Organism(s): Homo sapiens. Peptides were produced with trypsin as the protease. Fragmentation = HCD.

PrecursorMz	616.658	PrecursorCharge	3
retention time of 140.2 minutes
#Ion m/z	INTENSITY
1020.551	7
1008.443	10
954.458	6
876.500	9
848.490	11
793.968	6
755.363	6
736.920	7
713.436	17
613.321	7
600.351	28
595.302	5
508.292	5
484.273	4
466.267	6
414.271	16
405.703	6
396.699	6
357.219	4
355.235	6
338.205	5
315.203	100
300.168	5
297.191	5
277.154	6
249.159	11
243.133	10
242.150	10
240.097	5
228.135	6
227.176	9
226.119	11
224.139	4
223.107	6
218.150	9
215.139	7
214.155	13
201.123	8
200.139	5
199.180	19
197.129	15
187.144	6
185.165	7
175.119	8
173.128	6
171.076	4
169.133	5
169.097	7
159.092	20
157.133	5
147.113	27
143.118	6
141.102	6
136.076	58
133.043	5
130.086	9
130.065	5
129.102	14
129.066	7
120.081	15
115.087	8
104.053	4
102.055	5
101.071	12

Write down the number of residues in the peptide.
Number of residues: 16.

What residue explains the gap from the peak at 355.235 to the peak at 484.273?
A residue mass of 129.043, that of glutamate (E), matches the observed gap of 129.038.

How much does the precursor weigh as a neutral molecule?
It comes to 1846.952 Da, via (m/z − 1.00728) × 3.

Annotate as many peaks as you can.
315.203	y3
136.076	imm(Y)
600.351	y5
147.113	y1
159.092	imm(W)
199.180	int(II-CO)
713.436	y6
414.271	y4
197.129	int(VP)
129.102	y1-H2O
214.155	a2
101.071	a1
249.159	int(YI-CO)
243.133	int(IE)
242.150	b2
876.500	y7
130.086	y1-NH3
218.150	y2
227.176	int(II)
201.123	y2-NH3
1020.551	y9
169.097	int(PA)
215.139	int(IE-CO)
613.321	b5
277.154	int(YI)
954.458	b9-H2O
355.235	b3
141.102	int(PA-CO)
466.267	b4-H2O
169.133	int(VP-CO)
338.205	b3-NH3
102.055	imm(E)
200.139	y2-H2O
297.191	y3-H2O
300.168	int(IW)
224.139	b2-H2O
357.219	y6²⁺
484.273	b4

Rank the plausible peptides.
QIIEEQSGSYIWVPAK
Reliability: 99%

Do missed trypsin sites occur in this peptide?
Zero missed sites.

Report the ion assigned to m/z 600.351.
The peak at m/z 600.351 is assigned to y5, which represents the last 5 residues (WVPAK), charge 1+.